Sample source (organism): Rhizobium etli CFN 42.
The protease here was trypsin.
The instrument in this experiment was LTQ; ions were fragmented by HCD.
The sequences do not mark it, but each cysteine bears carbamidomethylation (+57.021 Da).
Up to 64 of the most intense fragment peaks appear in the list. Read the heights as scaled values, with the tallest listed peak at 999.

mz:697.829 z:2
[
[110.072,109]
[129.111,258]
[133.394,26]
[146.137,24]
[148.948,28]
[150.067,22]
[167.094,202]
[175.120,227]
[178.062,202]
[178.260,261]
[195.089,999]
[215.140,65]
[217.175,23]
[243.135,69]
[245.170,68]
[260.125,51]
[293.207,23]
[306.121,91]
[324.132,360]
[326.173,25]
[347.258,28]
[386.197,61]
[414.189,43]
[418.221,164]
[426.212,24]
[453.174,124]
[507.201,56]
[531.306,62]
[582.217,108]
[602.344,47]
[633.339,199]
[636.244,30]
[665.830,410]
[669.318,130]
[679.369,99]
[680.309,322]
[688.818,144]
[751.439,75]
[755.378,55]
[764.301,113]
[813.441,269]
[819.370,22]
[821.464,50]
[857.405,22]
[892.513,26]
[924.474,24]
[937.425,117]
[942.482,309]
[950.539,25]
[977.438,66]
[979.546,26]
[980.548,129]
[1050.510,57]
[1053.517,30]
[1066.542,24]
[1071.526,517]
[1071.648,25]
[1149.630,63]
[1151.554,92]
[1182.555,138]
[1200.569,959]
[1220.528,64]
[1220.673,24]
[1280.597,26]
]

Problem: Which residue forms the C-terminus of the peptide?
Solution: Arginine, written R.

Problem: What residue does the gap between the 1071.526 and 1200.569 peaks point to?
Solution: The difference is 129.043, which corresponds to glutamate (E), residue mass 129.043.

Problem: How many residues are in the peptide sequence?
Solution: It contains 12 residues.

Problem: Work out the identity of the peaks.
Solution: 175.12 -> y1 +R, 418.22 -> y3 +GW, 531.31 -> y4 +L, 602.34 -> y5 +A, 813.44 -> y7 +NP, 942.48 -> y8 +E, 1071.53 -> y9 +E, 1200.57 -> y10 +E, 669.32 -> y11 2+ +H, 195.09 -> b2 +GH, 324.13 -> b3 +E, 453.17 -> b4 +E, 582.22 -> b5 +E, 977.44 -> b9, 1220.53 -> b11 +GW, 924.47 -> y8-H2O, 1053.52 -> y9-H2O, 1182.56 -> y10-H2O, 306.12 -> b3-H2O, 167.09 -> a2, 688.82 -> precursor-H2O 2+, 110.07 -> immonium H

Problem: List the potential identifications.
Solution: GHEEENPALGWR (99%)

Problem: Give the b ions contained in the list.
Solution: b2, b3, b4, b5, b9 and b11.

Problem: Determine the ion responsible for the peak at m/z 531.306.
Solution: m/z 531.306 is assigned as y4, that is, the last 4 residues (LGWR), charge 1+.